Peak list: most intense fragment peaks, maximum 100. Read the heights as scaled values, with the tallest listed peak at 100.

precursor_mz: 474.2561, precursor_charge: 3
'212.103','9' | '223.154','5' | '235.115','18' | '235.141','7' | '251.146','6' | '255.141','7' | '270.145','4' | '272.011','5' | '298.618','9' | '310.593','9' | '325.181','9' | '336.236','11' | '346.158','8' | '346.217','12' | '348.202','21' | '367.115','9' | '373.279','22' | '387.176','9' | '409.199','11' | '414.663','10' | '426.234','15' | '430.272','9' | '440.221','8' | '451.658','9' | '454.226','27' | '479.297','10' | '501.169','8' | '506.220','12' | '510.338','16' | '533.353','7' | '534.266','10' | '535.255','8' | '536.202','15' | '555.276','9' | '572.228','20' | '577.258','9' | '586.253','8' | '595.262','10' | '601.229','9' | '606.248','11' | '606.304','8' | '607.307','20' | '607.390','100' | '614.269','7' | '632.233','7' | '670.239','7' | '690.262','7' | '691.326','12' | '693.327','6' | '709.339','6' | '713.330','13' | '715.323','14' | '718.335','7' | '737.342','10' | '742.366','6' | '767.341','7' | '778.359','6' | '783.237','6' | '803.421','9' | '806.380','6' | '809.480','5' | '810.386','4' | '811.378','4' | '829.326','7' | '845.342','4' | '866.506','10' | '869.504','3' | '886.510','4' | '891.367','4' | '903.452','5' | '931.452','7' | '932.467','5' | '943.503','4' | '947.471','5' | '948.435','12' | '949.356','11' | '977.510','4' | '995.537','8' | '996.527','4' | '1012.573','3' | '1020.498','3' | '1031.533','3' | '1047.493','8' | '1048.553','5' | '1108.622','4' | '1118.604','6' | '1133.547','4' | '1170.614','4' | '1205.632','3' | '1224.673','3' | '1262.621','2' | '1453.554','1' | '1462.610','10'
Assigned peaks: 607.390 y5 | 454.226 internal-PNIE | 373.279 y3 | 348.202 internal-PHL | 510.338 y4 | 426.234 b4 | 713.330 internal-PNIEC[Carbamidomethyl]V | 555.276 b5 | 995.537 y8 | 977.510 y8-H2O | 1108.622 y9 | 1205.632 y10-NH3
Plausible peptides:
#1 TPNIEC[Carbamidomethyl]VPHLIK, probability 99%
Formula: C63H105N17O18S
Share of listed intensity explained: 28%
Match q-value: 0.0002
Protein's organism: Mus musculus
Observed mass: 1419.746 Da
Residues whose order the peaks leave open: T1-N3, C6-V7, L10-K12

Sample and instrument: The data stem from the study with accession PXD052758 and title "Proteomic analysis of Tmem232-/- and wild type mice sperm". The sample material stems from Mus musculus. Conditions of this sample: material: sperm from caudal epididymis; time: 8 weeks old; multiplexed genotypes: Tmem232 knockout and wild type. The protease here was trypsin. For these measurements the instrument was timsTOF Pro. Fragments with a clear isotope pattern were recalculated as singly charged ions.